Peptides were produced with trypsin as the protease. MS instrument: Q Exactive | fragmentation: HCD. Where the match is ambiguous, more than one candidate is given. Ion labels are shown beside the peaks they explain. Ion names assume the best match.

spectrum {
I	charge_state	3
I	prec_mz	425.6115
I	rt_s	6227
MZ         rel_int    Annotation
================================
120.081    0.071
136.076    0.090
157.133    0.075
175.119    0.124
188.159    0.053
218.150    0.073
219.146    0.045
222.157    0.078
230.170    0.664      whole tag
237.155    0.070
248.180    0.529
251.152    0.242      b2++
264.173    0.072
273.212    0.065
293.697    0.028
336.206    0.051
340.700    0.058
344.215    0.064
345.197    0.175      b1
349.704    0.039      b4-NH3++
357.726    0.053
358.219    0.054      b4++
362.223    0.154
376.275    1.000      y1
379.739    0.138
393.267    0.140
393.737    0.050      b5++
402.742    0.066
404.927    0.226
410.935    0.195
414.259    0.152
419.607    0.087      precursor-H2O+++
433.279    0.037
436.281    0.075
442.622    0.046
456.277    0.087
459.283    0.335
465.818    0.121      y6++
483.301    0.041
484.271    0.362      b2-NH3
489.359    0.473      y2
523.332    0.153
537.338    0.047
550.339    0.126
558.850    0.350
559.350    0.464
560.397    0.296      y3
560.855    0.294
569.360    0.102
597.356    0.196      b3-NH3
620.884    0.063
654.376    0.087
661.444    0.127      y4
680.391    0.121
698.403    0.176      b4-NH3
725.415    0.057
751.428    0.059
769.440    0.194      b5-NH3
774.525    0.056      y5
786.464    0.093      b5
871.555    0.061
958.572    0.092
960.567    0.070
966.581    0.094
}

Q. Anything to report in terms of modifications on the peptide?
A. Affirmative: a TMT 6/10/11-plex tag on the N-terminus and a TMT 6/10/11-plex tag on K7.

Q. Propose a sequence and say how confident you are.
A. [TMT6plex]-DRLTAIK[TMT6plex]
Chance of being right: 99%

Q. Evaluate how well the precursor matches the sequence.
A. m/z calculated: 425.6114. Resulting error: +0.2 ppm.

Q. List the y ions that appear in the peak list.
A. y1, y2, y3, y4, y5 and y6.

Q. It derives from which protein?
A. Nesprin-2 (SYNE2, Q8WXH0), residues 2986 to 2992.